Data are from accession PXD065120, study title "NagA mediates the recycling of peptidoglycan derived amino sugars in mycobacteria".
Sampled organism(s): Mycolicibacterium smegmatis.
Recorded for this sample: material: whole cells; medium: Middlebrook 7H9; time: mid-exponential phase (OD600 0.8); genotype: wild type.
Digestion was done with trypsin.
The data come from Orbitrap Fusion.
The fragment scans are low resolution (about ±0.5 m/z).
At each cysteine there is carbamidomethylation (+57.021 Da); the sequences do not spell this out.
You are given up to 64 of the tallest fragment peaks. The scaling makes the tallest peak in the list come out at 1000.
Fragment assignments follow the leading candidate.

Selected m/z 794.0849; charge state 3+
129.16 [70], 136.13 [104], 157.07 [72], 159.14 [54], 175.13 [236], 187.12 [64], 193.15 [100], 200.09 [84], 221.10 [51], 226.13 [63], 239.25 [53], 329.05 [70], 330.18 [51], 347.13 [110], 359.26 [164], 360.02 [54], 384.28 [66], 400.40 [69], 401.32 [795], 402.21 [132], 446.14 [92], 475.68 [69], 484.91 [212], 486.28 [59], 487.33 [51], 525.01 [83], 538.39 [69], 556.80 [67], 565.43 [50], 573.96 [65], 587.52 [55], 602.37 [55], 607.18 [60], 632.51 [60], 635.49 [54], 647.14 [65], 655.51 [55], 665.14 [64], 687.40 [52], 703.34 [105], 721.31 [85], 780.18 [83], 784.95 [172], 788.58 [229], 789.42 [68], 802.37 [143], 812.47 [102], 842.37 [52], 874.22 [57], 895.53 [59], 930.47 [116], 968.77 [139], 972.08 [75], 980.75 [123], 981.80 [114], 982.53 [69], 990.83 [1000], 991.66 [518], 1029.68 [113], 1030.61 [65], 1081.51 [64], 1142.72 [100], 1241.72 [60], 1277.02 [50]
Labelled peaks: [(990.83, "b(19) 2+"), (401.32, "y(3)"), (175.13, "y(1)"), (484.91, "b(9) 2+"), (784.95, "y(14) 2+"), (802.37, "y(7)"), (402.21, "y(3) isotope"), (812.47, "b(8)"), (157.07, "y(1)-H2O"), (129.16, "a(1)"), (384.28, "y(3)-NH3"), (842.37, "y(15) 2+")]
Suggested sequence: RGITVLGDRPPMVSVTNADPER, 90%
Modifications: none
Mass error: -0.0 ppm
Intensity explained: 40%
Taxon: Mycolicibacterium smegmatis
Observed mass: 2379.233 Da